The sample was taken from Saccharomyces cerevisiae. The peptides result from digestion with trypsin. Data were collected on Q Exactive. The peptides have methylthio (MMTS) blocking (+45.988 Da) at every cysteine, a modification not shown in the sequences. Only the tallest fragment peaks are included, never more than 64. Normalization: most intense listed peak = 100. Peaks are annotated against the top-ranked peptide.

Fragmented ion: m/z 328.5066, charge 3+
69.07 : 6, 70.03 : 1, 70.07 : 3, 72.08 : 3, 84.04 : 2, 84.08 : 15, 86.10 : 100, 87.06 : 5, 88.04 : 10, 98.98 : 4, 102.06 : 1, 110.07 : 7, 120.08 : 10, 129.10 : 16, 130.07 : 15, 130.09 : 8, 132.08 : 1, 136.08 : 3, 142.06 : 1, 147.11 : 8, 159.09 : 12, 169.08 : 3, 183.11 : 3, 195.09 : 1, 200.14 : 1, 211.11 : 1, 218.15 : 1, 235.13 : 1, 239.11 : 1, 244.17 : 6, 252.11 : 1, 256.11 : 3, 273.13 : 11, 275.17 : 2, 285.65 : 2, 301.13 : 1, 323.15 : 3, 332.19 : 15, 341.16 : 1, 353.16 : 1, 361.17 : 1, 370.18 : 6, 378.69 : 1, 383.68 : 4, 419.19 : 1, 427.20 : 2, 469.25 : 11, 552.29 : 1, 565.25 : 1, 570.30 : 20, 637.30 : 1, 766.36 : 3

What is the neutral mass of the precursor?
M = (m/z − 1.00728) × 3 = 982.498 Da.

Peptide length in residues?
The peptide is 9 residues long.

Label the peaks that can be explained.
147.11 → y1 +K
218.15 → y2 +A
275.17 → y3 +G
332.19 → y4 +G
469.25 → y5 +H
235.13 → y5++
570.30 → y6 +T
285.65 → y6++
378.69 → y7++ +W
766.36 → b7
383.68 → b7++
129.10 → y1-H2O
130.09 → y1-NH3
552.29 → y6-H2O
370.18 → y7-NH3++
427.20 → y8-NH3++
211.11 → b2-NH3
200.14 → a2
195.09 → internal HG
239.11 → internal TH
252.11 → internal HGG
273.13 → internal NW-CO
301.13 → internal NW
323.15 → internal HGGA
353.16 → internal THGG
84.08 → K-NH3 immonium
86.10 → L/I immonium
87.06 → N immonium
110.07 → H immonium
159.09 → W immonium

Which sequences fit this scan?
INWTHGGAK
Certainty: 0.99

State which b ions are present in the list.
b7.

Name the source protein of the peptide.
Deoxyhypusine hydroxylase (LIA1, P47120), residues 153 to 161.

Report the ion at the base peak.
m/z 86.10 is due to L/I immonium, that is, the immonium ion of leucine or isoleucine.

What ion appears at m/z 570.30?
The annotation at m/z 570.30 is y6, which stands for the last 6 residues (THGGAK), charge 1+.